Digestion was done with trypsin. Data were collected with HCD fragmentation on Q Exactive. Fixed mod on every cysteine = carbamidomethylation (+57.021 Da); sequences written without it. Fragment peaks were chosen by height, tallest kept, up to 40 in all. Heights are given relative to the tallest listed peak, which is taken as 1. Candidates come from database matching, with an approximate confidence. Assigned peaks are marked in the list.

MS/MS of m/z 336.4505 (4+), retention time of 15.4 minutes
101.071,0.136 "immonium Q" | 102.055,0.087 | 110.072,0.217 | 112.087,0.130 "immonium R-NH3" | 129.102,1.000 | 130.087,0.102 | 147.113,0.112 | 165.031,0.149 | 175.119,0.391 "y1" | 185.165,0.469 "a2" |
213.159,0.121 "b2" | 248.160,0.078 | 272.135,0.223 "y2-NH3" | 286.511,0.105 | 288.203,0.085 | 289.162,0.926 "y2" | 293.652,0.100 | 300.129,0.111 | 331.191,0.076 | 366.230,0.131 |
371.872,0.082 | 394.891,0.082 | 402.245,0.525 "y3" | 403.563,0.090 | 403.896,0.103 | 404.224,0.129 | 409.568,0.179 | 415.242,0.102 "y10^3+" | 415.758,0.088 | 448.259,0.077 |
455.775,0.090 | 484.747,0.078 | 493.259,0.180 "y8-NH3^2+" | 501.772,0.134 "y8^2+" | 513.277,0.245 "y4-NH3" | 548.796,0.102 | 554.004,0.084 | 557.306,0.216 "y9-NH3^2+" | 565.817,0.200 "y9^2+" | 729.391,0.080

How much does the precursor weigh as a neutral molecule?
Result 1341.773 Da; calc: (m/z − 1.00728) × 4.

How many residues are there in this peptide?
11 residues long.

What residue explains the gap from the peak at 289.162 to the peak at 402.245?
It works out to 113.083, which fits leucine or isoleucine (L/I) (residue mass 113.084).

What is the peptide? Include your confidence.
{"VIKDKQTQLNR": "99%"}

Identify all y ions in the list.
y1, y2, y3, y8, y9 and y10.